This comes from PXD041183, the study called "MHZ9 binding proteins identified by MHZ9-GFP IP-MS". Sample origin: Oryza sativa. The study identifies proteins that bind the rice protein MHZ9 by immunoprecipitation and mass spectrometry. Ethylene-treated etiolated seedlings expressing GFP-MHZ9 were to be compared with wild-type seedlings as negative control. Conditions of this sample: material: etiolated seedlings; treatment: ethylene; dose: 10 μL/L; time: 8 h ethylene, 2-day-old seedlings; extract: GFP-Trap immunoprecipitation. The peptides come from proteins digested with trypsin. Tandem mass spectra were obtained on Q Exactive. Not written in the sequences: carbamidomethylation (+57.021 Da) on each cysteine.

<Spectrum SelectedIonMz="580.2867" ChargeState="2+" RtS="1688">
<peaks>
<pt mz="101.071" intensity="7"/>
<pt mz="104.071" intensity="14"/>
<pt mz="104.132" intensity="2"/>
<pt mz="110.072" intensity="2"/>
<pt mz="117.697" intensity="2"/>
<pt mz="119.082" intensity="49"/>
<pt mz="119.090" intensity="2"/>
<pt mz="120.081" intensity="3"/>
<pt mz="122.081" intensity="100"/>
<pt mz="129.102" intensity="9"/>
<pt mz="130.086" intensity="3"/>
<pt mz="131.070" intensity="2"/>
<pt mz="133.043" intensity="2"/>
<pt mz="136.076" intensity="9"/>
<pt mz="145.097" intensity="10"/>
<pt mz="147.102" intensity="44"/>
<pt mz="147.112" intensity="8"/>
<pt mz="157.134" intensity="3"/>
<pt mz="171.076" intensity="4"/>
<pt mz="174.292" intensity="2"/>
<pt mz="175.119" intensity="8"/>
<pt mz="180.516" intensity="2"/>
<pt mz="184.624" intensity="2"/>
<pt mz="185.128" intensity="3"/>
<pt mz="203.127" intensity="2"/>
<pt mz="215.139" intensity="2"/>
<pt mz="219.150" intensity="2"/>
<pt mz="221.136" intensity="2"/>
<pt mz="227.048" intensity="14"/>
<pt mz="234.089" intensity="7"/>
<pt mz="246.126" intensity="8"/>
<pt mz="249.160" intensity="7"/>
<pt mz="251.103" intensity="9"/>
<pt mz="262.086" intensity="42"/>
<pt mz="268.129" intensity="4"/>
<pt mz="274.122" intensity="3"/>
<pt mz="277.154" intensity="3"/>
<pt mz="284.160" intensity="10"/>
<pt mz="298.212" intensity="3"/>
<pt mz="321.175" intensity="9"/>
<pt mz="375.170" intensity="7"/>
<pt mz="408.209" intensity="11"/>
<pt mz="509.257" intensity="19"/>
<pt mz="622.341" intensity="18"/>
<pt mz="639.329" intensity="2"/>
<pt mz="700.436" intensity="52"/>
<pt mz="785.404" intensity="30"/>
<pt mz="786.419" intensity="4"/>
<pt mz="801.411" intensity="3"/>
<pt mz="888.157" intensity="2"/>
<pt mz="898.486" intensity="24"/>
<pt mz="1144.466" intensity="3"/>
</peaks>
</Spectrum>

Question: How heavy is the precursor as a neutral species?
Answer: That works out to 1158.559 Da: (m/z − 1.00728) × 2.

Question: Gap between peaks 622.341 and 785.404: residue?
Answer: A gap of 163.063 fits tyrosine (Y), residue mass 163.063.

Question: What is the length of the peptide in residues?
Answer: Residue count: 10.

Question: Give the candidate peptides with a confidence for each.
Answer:
  TCLYLTSSSK (prob. 99%)

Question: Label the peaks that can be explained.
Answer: y1 (147.112), y3 (321.175), y4 (408.209), y5 (509.257), y6 (622.341), y7 (785.404), y8 (898.486), b2 (262.086), b3 (375.170), y1-H2O (129.102), y1-NH3 (130.086), y5-H2O^2 (246.126), a2 (234.089), immonium C(cam) (133.043), immonium Y (136.076)

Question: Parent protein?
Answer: 26S proteasome non-ATPase regulatory subunit 2 homolog (OsJ_28885, B9G2X0), residues 350 to 359 (not unique: other genes encoding it, 5).